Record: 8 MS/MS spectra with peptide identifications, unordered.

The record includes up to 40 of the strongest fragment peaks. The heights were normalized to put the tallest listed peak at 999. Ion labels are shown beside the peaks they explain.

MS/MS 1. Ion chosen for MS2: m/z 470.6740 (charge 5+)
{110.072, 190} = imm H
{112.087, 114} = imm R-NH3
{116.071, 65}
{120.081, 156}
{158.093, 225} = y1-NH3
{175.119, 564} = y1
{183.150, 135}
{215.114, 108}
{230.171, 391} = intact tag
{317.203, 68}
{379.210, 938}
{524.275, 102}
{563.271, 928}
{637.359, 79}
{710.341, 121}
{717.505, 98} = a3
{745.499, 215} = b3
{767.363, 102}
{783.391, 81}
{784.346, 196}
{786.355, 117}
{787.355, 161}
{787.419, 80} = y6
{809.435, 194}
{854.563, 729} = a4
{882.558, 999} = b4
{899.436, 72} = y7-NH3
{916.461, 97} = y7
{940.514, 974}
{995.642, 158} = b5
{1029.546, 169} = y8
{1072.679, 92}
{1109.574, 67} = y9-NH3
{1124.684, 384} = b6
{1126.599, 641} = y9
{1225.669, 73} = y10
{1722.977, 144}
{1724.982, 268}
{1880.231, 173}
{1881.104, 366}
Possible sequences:
  [TMT6plex]-AK[TMT6plex]SHLEVPLEENVNRR 99%
Modified residues: a TMT 6/10/11-plex tag on the N-terminus and a TMT 6/10/11-plex tag on K2 | Theoretical neutral mass: 2348.3330 Da | Error: +0.3 ppm | Stretches of unproven order: A1-S3, E11-R15

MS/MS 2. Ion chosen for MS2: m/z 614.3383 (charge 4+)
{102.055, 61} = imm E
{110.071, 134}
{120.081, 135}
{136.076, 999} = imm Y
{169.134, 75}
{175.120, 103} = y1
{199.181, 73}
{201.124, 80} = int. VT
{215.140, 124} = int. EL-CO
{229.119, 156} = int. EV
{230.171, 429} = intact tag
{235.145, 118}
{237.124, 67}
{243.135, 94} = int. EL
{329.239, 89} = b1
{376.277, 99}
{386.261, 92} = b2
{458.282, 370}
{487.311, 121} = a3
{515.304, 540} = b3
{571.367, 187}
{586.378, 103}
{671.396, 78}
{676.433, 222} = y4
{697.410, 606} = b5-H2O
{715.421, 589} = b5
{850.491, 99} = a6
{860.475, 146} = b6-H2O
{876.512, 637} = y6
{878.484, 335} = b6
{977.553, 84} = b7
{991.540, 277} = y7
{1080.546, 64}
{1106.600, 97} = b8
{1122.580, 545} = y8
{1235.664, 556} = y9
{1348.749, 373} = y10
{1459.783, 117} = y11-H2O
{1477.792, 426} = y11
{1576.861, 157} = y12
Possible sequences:
  [TMT6plex]-VGEVTYVELLMDAEGK[TMT6plex]SR 99%
Modified residues: a TMT 6/10/11-plex tag on the N-terminus and a TMT 6/10/11-plex tag on K16 | Theoretical neutral mass: 2453.3242 Da | Error: -0.0 ppm | Stretches of unproven order: V4-T5, A13-E14, G15-S17

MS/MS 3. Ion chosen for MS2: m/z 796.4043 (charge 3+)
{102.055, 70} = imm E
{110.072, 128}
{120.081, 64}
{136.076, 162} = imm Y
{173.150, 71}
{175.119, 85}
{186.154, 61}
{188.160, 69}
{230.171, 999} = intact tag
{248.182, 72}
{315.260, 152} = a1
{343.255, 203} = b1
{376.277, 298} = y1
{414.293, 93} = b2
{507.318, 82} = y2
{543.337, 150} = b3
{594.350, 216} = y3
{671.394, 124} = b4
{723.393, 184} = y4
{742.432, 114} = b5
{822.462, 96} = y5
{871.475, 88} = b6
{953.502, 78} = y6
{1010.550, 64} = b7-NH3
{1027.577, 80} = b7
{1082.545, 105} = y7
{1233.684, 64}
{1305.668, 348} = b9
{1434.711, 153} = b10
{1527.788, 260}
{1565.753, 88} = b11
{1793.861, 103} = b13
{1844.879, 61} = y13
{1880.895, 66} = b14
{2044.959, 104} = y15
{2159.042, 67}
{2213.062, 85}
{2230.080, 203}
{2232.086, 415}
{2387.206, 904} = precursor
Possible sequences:
  [TMT6plex]-LAEQAERYDEMVESMK[TMT6plex] 99%
Modified residues: a TMT 6/10/11-plex tag on the N-terminus and a TMT 6/10/11-plex tag on K16 | Theoretical neutral mass: 2386.1914 Da | Error: -0.1 ppm | Stretches of unproven order: Y8-D9

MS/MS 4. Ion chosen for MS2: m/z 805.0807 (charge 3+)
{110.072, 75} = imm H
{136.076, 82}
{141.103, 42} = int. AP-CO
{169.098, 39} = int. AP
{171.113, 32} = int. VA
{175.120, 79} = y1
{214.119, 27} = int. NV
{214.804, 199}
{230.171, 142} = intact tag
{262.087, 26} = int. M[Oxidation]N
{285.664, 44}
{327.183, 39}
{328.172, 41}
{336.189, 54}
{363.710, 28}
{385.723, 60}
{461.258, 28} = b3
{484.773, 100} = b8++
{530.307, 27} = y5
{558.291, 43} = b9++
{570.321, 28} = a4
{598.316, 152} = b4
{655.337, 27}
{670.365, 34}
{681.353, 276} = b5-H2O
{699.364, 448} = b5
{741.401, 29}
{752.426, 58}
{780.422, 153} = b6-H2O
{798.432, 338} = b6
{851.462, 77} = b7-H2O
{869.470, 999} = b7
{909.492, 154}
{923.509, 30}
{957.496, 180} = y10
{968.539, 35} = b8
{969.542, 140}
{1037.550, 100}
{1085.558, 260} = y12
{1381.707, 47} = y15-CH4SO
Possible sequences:
  [TMT6plex]-SGSHTVAVM[Oxidation]NVGAPAAGMNAAVR 99%
Modified residues: a TMT 6/10/11-plex tag on the N-terminus and oxidation on M9 | Theoretical neutral mass: 2412.2205 Da | Error: -0.1 ppm | Stretches of unproven order: S1-S3, N10-V11, G12-A13, P14-M18, N19-V22

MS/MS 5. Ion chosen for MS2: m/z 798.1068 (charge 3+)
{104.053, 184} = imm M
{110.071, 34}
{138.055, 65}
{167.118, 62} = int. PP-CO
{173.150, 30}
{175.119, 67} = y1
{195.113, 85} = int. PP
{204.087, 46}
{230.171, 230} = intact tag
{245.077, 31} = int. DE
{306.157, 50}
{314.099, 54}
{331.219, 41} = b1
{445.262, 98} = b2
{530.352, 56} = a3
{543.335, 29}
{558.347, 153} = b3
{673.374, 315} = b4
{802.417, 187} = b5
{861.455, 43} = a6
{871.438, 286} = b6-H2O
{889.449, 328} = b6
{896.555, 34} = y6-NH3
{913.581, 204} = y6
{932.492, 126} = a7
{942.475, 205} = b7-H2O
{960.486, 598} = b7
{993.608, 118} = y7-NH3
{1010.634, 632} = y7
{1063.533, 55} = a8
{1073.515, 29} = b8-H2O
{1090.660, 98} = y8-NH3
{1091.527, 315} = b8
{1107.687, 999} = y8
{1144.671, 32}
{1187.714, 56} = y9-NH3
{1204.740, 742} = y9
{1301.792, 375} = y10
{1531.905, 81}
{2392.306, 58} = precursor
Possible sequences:
  [TMT6plex]-TNIDESAMPPPPPQGVK[TMT6plex]R 99%
Modified residues: a TMT 6/10/11-plex tag on the N-terminus and a TMT 6/10/11-plex tag on K17 | Theoretical neutral mass: 2391.2986 Da | Error: -0.0 ppm | Stretches of unproven order: P13-K17

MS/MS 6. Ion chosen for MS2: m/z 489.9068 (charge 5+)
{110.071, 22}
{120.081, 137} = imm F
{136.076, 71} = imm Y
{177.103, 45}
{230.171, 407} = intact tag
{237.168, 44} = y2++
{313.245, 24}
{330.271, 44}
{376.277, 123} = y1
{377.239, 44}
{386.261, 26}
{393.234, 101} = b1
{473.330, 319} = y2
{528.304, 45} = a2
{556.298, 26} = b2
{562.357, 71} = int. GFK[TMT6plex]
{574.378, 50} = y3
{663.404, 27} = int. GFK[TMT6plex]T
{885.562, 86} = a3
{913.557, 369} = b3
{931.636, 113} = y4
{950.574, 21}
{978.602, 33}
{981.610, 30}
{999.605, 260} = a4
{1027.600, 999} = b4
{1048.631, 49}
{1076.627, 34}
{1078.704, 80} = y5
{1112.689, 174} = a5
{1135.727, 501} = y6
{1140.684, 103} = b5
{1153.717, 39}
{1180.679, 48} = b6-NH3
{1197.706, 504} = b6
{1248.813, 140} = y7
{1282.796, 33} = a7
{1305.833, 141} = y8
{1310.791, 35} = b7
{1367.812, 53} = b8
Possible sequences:
  [TMT6plex]-YYK[TMT6plex]NIGLGFK[TMT6plex]TPK[TMT6plex] 99%
Modified residues: a TMT 6/10/11-plex tag on the N-terminus, a TMT 6/10/11-plex tag on K3, a TMT 6/10/11-plex tag on K10 and a TMT 6/10/11-plex tag on K13 | Theoretical neutral mass: 2444.4967 Da | Error: +0.4 ppm | Stretches of unproven order: none

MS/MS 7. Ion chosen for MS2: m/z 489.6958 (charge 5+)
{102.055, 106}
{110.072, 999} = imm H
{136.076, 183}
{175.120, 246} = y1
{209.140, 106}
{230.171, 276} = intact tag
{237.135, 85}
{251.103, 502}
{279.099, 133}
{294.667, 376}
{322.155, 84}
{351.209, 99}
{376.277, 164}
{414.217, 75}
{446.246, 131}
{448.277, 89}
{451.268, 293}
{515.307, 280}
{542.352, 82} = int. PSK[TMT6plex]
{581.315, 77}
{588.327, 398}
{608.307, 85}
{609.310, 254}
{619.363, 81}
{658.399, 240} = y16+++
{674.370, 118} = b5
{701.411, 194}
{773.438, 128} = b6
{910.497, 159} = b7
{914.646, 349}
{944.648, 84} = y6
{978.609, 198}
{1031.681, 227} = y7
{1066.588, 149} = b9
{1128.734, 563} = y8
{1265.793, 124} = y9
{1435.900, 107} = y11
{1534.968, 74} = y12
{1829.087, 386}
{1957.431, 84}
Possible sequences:
  [TMT6plex]-ANGTTVHVGIHPSK[TMT6plex]VVITR 99%
Modified residues: a TMT 6/10/11-plex tag on the N-terminus and a TMT 6/10/11-plex tag on K14 | Theoretical neutral mass: 2443.4429 Da | Error: -0.1 ppm | Stretches of unproven order: A1-G3, K14-T18

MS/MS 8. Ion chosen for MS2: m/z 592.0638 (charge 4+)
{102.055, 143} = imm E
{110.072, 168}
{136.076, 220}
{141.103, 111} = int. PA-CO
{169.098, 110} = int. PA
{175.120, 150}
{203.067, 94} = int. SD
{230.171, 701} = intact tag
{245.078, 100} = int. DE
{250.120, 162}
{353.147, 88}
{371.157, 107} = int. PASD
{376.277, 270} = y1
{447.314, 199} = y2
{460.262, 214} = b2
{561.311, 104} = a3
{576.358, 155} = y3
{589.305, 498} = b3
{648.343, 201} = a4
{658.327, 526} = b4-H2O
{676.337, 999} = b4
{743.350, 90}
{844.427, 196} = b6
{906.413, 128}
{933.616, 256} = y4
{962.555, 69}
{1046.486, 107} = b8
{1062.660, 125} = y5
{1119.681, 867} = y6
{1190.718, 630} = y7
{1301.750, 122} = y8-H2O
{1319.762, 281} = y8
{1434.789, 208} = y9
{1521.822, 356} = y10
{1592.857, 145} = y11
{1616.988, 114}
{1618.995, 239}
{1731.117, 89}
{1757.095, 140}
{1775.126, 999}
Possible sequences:
  [TMT6plex]-TEESPASDEAGEK[TMT6plex]EAK[TMT6plex] 99%
Modified residues: a TMT 6/10/11-plex tag on the N-terminus, a TMT 6/10/11-plex tag on K13 and a TMT 6/10/11-plex tag on K16 | Theoretical neutral mass: 2364.2265 Da | Error: -0.2 ppm | Stretches of unproven order: T1-E2

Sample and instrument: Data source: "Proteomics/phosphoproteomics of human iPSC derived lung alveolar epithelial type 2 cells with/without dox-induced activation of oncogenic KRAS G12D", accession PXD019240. The sample derives from Homo sapiens. The peptides come from proteins digested with trypsin. Acquired on Q Exactive HF-X. Where isotope peaks gave a fragment's charge, it was converted to its singly charged m/z.